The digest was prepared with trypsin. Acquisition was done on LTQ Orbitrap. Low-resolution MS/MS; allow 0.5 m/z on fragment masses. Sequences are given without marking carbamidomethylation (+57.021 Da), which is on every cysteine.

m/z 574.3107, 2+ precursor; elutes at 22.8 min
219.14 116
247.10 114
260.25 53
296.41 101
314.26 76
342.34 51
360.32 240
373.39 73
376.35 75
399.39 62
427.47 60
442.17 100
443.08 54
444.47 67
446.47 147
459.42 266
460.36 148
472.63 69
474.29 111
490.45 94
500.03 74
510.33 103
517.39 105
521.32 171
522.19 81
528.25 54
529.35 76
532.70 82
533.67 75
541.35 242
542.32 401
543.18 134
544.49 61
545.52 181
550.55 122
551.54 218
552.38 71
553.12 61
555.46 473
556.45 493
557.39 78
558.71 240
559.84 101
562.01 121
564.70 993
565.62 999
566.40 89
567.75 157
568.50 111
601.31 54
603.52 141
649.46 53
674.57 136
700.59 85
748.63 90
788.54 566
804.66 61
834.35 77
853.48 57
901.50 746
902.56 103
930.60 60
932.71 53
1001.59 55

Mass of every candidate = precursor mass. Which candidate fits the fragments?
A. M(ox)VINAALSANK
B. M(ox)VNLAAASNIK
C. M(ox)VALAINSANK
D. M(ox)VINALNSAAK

Choose D, M(ox)VINALNSAAK. The b and y ions that match come to 10 for A, 9 for B, 4 for C and 12 for D.

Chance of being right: 0.99
Labelled peaks: 565.62 (p-H2O++), 901.50 (y9), 788.54 (y8), 360.32 (b3), 545.52 (b5), 446.47 (a4), 603.52 (y6), 674.57 (y7), 219.14 (a2), 247.10 (b2), 474.29 (b4), 902.56 (y9 isotope), 490.45 (y5), 376.35 (y4), 930.60 (b9), 1001.59 (b10), 528.25 (b5-NH3), 342.34 (b3-H2O)